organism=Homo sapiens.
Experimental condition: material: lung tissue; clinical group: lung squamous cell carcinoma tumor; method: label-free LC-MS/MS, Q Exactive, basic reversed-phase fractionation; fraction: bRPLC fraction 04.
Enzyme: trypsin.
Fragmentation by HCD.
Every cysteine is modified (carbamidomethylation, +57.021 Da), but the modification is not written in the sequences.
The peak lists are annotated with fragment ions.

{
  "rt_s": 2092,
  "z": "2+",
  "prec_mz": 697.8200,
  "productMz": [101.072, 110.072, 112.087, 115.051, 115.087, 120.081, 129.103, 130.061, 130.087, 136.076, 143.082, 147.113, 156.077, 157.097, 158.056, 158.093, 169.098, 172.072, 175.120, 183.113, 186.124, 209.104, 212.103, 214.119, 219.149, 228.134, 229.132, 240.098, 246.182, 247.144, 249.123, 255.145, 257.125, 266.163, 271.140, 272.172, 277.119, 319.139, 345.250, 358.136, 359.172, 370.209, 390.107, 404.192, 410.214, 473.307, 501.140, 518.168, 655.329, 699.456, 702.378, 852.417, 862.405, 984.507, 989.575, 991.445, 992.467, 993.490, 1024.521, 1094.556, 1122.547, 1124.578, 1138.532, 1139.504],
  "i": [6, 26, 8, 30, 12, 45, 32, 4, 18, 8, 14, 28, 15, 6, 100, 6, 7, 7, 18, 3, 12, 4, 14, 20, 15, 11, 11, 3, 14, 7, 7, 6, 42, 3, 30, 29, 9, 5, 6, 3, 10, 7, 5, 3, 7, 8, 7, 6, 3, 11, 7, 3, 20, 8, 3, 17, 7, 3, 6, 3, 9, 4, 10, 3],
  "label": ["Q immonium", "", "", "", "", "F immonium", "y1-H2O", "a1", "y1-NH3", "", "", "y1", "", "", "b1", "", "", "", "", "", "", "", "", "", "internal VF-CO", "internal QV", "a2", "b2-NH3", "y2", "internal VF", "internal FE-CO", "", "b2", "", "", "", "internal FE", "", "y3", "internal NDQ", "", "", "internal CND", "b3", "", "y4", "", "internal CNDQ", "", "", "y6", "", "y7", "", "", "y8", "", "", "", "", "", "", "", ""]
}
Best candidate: [Carbamyl]-NVFECNDQVVK - firm
Modified residues: carbamylation on the N-terminus; Monoisotopic mass: 1393.6296 Da; Error: -3.0 ppm; Backbone bonds with an ion: 9 of 10; Protein: Integrin alpha-M (ITGAM, P11215); Taxon: Homo sapiens; Observed mass: 1393.625 Da